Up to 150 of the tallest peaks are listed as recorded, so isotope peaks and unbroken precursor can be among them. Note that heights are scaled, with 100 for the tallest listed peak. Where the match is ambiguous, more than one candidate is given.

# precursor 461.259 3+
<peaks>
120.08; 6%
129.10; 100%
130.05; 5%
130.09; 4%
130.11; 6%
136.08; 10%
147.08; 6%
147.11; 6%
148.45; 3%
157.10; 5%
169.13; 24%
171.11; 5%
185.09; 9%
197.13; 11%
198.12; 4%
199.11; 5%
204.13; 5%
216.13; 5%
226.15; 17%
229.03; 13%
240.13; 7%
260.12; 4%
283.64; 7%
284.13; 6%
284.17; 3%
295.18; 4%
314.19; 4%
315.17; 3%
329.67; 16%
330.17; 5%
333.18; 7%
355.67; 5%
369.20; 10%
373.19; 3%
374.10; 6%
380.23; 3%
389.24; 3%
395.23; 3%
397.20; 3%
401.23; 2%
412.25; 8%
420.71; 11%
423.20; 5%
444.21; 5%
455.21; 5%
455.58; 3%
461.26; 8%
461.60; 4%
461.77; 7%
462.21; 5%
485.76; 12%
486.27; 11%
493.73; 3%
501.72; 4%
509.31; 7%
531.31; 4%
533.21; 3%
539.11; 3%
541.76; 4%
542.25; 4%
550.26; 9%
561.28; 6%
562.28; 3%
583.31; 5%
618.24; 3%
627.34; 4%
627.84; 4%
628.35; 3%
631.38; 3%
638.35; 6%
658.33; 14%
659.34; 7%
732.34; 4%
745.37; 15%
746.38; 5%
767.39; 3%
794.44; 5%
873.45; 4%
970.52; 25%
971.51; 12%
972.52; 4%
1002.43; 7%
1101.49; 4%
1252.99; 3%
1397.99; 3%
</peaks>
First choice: KSPVPKSPVEEKG (0.99)
Modified residues: none
Molecular formula: C61H104N16O20
Share of listed intensity explained: 37%
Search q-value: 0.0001
Protein: Neurofilament medium polypeptide (NEFM, P07197)
Organism: Homo sapiens
Peak identities: y9 970.52 | y6 2+ 329.67 | y7 745.37 | y6 658.33 | y9 2+ 485.76 | y9 iso1 971.51 | y9 2+ iso1 486.27 | parent 3+ 461.26 | b4 412.25 | b5 509.31 | y6 iso1 659.34 | y3 333.18 | int(PKSPVE) 638.35 | y5 561.28 | y4-H2O 444.21 | int(PVEEK) 583.31 | y2 204.13 | y6 2+ iso1 330.17 | int(PVEE) 455.21 | b2-NH3 199.11 | b3 2+ 157.10 | b2 216.13 | parent 3+ iso1 461.60 | y12 2+ 627.34 | b3-H2O 295.18 | y9 iso2 972.52 | y8 873.45 | b2-H2O 198.12 | y5 iso1 562.28 | b4-NH3 395.23 | y7 2+ 373.19 | y3-H2O 315.17 | parent-NH3 3+ 455.58

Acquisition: Species: Homo sapiens. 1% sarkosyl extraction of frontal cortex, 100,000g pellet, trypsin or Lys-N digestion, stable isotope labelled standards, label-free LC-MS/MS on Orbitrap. Sample details: material: frontal cortex; clinical group: Alzheimer's disease. The protease here was Lys-N. The instrument in this experiment was Orbitrap Eclipse; ions were fragmented by HCD.